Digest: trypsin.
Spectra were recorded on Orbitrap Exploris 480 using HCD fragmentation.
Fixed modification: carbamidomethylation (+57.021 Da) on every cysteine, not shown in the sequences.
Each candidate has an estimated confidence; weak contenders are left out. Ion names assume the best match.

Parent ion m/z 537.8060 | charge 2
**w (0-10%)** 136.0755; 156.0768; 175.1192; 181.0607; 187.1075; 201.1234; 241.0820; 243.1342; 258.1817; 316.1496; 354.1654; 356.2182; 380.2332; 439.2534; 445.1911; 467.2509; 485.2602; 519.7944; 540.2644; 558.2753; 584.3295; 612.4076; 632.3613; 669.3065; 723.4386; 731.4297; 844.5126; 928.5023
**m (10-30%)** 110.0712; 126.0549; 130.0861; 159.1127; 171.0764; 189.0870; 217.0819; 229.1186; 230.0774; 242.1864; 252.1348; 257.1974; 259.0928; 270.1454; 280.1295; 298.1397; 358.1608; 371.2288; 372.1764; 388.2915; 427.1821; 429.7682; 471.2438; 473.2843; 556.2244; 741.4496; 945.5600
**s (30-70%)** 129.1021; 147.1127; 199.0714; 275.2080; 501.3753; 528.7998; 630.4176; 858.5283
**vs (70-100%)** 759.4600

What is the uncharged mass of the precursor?
In daltons, 1073.597, from (m/z − 1.00728) × 2.

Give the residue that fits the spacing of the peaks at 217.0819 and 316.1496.
Taking the difference yields 99.0677, in agreement with valine (V), residue mass 99.0684.

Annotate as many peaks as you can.
* 147.1127 = y1 +K
* 275.2080 = y2 +K
* 388.2915 = y3 +I
* 501.3753 = y4 +L
* 630.4176 = y5 +E
* 759.4600 = y6 +E
* 380.2332 = y6^2
* 858.5283 = y7 +V
* 429.7682 = y7^2
* 945.5600 = y8 +S
* 473.2843 = y8^2
* 217.0819 = b2 +ES
* 316.1496 = b3 +V
* 445.1911 = b4 +E
* 928.5023 = b8
* 129.1021 = y1-18
* 130.0861 = y1-17
* 257.1974 = y2-18
* 258.1817 = y2-17
* 612.4076 = y5-18
* 741.4496 = y6-18
* 371.2288 = y6-18^2
* 199.0714 = b2-18
* 298.1397 = b3-18
* 427.1821 = b4-18
* 556.2244 = b5-18
* 669.3065 = b6-18
* 189.0870 = a2
* 528.7998 = p-18^2
* 159.1127 = int SV-28
* 187.1075 = int SV
* 201.1234 = int VE-28
* 229.1186 = int VE
* 241.0820 = int EE-18
* 242.1864 = int IK
* 243.1342 = int EL
* 259.0928 = int EE
* 354.1654 = int EEL-18
* 356.2182 = int ELI
* 358.1608 = int VEE
* 372.1764 = int EEL
* 471.2438 = int VEEL
* 485.2602 = int EELI

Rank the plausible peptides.
1) ESVEELIKK	0.99

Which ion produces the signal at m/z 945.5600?
Peak at m/z 945.5600, assigned y8: the last 8 residues (SVEELIKK), charge 1+.

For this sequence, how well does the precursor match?
Error +0.6 ppm vs. calculated m/z 537.8057.

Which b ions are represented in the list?
b2, b3, b4 and b8.